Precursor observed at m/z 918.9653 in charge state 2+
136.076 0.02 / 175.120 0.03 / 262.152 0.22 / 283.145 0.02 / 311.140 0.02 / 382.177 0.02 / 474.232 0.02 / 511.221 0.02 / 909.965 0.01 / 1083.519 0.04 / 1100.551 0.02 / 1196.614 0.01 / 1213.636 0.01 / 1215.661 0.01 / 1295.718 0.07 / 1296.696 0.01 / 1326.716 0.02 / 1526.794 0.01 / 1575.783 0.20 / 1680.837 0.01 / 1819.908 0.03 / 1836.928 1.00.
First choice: FYAELLGGEINRPDSR
Posterior probability: 99%
Modifications: none; Formula: C81H125N23O26; Calculated mass: 1835.9166 Da; Mass error: -0.3 ppm; Cleavages seen: 8 of 15; Order not fixed by the main ion series: F1-Y2, G7-R12, P13-D14
Labelled peaks:
136.076 → imm Y
175.120 → y1
262.152 → y2
283.145 → a2
311.140 → b2
382.177 → b3
474.232 → y4
511.221 → b4
909.965 → precursor-H2O²⁺
1083.519 → y10-NH3
1100.551 → y10
1196.614 → y11-NH3
1213.636 → y11
1326.716 → y12
1526.794 → y14
1575.783 → b14
1836.928 → precursor

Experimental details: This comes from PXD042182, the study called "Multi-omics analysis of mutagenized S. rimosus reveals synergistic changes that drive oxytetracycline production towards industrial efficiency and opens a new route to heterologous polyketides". This sample is of Streptomyces rimosus subsp. rimosus origin. The sample: material: cells. The digestion used trypsin. Data acquired on Q Exactive HF. Where isotope peaks gave a fragment's charge, it was converted to its singly charged m/z.